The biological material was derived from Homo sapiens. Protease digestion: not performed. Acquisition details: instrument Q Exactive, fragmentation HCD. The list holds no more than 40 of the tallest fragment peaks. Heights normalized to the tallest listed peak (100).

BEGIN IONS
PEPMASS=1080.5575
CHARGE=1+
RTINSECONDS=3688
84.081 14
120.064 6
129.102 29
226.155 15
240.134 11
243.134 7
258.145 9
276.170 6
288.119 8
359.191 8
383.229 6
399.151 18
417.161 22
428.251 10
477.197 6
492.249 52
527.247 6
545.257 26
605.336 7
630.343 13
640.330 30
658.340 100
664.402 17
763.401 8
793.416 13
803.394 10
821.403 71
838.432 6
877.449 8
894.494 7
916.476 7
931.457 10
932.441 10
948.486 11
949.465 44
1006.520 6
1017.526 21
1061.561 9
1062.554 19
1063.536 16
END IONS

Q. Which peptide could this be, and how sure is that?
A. GETEKLYQL (confident, 99%)

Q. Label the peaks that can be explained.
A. b6 = 658.340 | b7 = 821.403 | b8 = 949.465 | b6-18 = 640.330 | b5 = 545.257 | b4 = 417.161 | precursor-18 = 1062.554 | b4-18 = 399.151 | y5 = 664.402 | precursor-17 = 1063.536 | immonium K-17 = 84.081 | a6 = 630.343 | int(EK-18) = 240.134 | b8-17 = 932.441 | b8-18 = 931.457 | b7-18 = 803.394 | int(EK) = 258.145 | b3 = 288.119 | int(TEK) = 359.191 | y7 = 894.494 | b5-18 = 527.247

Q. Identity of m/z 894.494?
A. m/z 894.494 is identified as y7, representing the last 7 residues (TEKLYQL), charge 1+.